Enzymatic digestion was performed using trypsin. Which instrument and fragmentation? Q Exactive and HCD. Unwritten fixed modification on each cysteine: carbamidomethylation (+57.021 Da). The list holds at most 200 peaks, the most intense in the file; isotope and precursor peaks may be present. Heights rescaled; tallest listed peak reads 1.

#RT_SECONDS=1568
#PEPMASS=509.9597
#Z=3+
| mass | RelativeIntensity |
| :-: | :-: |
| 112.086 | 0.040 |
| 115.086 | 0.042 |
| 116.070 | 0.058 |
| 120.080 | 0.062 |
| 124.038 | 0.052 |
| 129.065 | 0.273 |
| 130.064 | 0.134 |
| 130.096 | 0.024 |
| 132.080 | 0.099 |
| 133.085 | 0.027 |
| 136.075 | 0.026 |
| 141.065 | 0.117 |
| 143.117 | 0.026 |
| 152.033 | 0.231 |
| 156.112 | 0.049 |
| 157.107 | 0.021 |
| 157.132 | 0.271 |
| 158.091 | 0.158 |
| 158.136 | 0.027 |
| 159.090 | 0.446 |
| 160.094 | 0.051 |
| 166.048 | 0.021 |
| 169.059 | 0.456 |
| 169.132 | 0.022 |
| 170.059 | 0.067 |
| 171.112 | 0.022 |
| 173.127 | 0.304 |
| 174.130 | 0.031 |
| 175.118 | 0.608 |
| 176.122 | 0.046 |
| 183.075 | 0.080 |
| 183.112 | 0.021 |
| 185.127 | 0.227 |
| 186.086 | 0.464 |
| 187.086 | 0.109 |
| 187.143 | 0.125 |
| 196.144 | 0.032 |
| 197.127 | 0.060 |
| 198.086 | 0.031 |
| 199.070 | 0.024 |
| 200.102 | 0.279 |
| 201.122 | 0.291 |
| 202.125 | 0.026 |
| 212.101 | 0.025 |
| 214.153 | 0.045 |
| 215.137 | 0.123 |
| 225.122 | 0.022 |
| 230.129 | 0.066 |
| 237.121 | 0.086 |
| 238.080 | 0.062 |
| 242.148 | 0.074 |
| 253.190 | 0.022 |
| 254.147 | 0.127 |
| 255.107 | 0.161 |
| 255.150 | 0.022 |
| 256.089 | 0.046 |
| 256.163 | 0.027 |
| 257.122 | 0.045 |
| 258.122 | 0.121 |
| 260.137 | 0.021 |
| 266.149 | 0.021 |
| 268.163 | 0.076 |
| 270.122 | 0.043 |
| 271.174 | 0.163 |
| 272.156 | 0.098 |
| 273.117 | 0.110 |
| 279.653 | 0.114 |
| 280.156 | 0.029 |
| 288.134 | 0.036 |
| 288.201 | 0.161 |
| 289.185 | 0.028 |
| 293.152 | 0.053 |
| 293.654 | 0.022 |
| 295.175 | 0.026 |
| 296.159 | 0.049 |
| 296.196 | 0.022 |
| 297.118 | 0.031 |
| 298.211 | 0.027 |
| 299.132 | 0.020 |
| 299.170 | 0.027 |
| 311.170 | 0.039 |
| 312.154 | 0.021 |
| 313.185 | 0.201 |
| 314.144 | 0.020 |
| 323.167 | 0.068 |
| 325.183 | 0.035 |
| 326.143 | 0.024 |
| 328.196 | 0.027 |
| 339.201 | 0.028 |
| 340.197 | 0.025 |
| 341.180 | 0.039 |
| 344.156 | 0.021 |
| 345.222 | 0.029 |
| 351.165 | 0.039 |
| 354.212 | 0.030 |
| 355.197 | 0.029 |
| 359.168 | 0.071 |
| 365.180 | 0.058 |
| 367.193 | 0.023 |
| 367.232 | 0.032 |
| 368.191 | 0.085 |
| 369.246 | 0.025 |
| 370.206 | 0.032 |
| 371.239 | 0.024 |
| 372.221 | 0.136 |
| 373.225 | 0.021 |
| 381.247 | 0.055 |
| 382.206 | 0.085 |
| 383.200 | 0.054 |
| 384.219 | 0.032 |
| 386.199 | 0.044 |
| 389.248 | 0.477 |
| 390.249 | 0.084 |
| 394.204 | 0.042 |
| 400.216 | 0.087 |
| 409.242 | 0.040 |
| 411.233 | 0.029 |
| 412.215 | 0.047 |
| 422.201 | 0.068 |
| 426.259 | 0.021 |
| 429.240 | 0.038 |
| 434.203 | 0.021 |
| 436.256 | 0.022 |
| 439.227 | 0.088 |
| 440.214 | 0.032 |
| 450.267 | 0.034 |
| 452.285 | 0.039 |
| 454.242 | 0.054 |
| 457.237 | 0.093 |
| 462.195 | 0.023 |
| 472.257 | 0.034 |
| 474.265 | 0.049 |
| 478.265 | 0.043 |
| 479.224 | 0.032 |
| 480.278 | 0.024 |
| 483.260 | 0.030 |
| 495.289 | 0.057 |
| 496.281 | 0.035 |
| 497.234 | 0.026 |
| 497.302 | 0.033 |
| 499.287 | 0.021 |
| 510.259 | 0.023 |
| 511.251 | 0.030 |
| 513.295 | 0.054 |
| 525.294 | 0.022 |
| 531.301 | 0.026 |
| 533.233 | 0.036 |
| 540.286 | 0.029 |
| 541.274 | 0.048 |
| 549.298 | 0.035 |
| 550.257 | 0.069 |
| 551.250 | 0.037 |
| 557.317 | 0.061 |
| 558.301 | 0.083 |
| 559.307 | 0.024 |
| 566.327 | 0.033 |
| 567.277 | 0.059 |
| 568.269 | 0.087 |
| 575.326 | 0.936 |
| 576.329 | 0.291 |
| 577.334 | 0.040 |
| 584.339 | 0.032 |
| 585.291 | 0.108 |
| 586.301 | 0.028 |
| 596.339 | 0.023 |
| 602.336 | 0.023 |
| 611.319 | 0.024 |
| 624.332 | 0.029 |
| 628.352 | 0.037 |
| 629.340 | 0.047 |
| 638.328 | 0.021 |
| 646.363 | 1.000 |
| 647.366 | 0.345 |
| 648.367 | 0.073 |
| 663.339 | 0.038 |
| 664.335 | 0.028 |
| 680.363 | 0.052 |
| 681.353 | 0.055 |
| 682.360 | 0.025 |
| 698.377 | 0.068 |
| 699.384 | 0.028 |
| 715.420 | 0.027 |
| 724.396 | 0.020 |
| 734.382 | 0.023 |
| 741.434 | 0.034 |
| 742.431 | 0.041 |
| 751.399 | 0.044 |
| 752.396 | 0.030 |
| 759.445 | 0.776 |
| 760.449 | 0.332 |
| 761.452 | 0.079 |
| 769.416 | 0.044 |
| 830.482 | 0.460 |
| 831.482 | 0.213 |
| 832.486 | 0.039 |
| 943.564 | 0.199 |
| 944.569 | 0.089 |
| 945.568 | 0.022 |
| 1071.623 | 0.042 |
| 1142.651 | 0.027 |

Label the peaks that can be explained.
- 175.118: y1
- 288.201: y2
- 389.248: y3
- 575.326: y4
- 646.363: y5
- 759.445: y6
- 830.482: y7
- 943.564: y8
- 1071.623: y9
- 1142.651: y10
- 186.086: b2
- 273.117: b3
- 386.199: b4
- 457.237: b5
- 585.291: b6
- 698.377: b7
- 769.416: b8
- 157.107: y1-H2O
- 271.174: y2-NH3
- 371.239: y3-H2O
- 372.221: y3-NH3
- 557.317: y4-H2O
- 558.301: y4-NH3
- 279.653: y4-NH3(2+)
- 628.352: y5-H2O
- 629.340: y5-NH3
- 741.434: y6-H2O
- 169.059: b2-NH3
- 255.107: b3-H2O
- 256.089: b3-NH3
- 368.191: b4-H2O
- 439.227: b5-H2O
- 440.214: b5-NH3
- 568.269: b6-NH3
- 680.363: b7-H2O
- 681.353: b7-NH3
- 751.399: b8-H2O
- 158.091: a2
- 429.240: a5
- 157.132: internal LA-CO
- 173.127: internal SL-CO
- 183.112: internal SL-H2O
- 185.127: internal LA
- 187.143: internal TL-CO
- 197.127: internal TL-H2O
- 200.102: internal AQ
- 201.122: internal SL
- 214.153: internal QL-CO
- 215.137: internal TL
- 230.129: internal AW-CO
- 242.148: internal QL
- 254.147: internal SLA-H2O
- 256.163: internal ALA
- 258.122: internal AW
- 260.137: internal WT-CO
- 270.122: internal WT-H2O
- 272.156: internal SLA
- 288.134: internal WT
- 298.211: internal LAL
- 313.185: internal LAQ
- 359.168: internal AWT
- 369.246: internal LALA
- 384.219: internal AQLA
- 400.216: internal QSLA
- 112.086: immonium R-NH3
- 159.090: immonium W
- 158.136: internal LA-CO isotope
- 160.094: immonium W isotope
- 174.130: internal SL-CO isotope
- 176.122: y1 isotope
- 202.125: internal SL isotope
- 255.150: internal SLA-H2O isotope
- 280.156: y4-NH3(2+) isotope
- 373.225: y3-NH3 isotope
- 390.249: y3 isotope
- 559.307: y4-NH3 isotope
- 576.329: y4 isotope
- 577.334: y4 2nd isotope
- 647.366: y5 isotope
- 648.367: y5 2nd isotope
- 682.360: b7-NH3 isotope
- 699.384: b7 isotope
- 752.396: b8-H2O isotope
- 760.449: y6 isotope
- 761.452: y6 2nd isotope
- 831.482: y7 isotope
- 832.486: y7 2nd isotope
- 944.569: y8 isotope
- 945.568: y8 2nd isotope

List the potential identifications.
1. GQSLAQLALAWTLR	99%

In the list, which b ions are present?
b2, b3, b4, b5, b6, b7 and b8.